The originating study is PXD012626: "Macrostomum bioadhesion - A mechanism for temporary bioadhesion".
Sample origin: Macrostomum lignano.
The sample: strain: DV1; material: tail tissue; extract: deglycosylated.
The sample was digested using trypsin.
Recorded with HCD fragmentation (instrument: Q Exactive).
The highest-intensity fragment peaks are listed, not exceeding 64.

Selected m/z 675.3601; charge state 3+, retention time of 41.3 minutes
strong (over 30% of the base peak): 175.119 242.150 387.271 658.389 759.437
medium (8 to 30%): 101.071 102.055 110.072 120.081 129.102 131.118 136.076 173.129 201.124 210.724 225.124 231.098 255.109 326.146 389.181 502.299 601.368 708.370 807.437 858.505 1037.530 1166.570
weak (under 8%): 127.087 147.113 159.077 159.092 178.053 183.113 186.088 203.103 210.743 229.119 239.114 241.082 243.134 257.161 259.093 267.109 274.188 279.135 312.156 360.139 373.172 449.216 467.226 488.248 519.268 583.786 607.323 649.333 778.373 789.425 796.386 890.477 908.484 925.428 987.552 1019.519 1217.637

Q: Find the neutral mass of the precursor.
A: Multiplying (m/z − 1.00728) by 3 gives a neutral mass of 2023.058 Da.

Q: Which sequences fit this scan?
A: IQVEHTVTEEVTGVDIVR (0.99)

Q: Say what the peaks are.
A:
101.071,imm Q
102.055,imm E
110.072,imm H
159.077,int TG
173.129,int TV-CO
175.119,y1
183.113,int TV-H2O
201.124,int TV
203.103,int TE-CO
225.124,b2-NH3
229.119,int VE
231.098,int TE
239.114,int HT
241.082,int EE-H2O
242.150,b2
257.161,y2-NH3
259.093,int EE
267.109,int EH
274.188,y2
360.139,int TEE
373.172,int TGVD
387.271,y3
467.226,int VEHT
502.299,y4
519.268,b9(2+)
583.786,b10(2+)
601.368,y5
607.323,b5
658.389,y6
708.370,b6
759.437,y7
789.425,b7-H2O
807.437,b7
858.505,y8
890.477,b8-H2O
908.484,b8
987.552,y9
1019.519,b9-H2O
1037.530,b9
1166.570,b10
1217.637,y11

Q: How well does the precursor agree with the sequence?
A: The deviation from the calculated m/z of 675.3601 is -0.1 ppm.